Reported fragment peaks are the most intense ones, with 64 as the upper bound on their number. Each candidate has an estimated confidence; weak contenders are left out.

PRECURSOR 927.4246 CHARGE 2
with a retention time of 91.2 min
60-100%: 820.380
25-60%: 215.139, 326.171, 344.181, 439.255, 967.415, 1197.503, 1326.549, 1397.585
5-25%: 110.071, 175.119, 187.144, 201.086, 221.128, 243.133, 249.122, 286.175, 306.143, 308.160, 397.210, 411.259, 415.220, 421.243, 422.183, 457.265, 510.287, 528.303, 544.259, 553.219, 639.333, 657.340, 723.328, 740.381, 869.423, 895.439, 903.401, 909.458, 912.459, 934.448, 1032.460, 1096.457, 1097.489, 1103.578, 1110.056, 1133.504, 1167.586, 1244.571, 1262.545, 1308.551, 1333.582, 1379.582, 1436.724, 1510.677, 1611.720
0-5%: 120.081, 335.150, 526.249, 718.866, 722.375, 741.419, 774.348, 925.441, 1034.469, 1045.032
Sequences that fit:
* EITIAETEM[Oxidation]PGLMSC[Carbamidomethyl]R	confident
PTMs: oxidation on M9 and carbamidomethylation on C15 | Elemental formula: C75H128N20O28S3 | Monoisotopic mass: 1852.8369 Da | Share of listed intensity explained: 75% | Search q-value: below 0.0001 | Measured neutral mass: 1852.835 Da
Matched peaks: 175.119 y1, 335.150 y2, 422.183 y3, 553.219 y4, 723.328 y6, 820.380 y7, 967.415 y8, 1096.457 y9, 1197.503 y10, 1326.549 y11, 1397.585 y12, 1510.677 y13, 1611.720 y14, 243.133 b2, 344.181 b3, 457.265 b4, 528.303 b5, 657.340 b6, 1034.469 b9, 1032.460 y9-64, 1133.504 y10-64, 1262.545 y11-64, 1333.582 y12-64, 1379.582 y12-18, 326.171 b3-18, 439.255 b4-18, 510.287 b5-18, 639.333 b6-18, 740.381 b7-18, 869.423 b8-18, 215.139 a2, 201.086 internal AE, 286.175 internal TIA, 415.220 internal TIAE

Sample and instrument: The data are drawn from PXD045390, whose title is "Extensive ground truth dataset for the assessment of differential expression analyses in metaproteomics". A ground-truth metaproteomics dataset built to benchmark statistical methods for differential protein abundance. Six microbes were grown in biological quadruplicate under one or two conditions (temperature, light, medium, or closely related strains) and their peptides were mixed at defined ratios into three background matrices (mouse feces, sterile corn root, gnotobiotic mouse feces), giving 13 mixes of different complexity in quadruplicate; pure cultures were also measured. Protease: trypsin. Instrument = Orbitrap Exploris 480; fragmentation = HCD.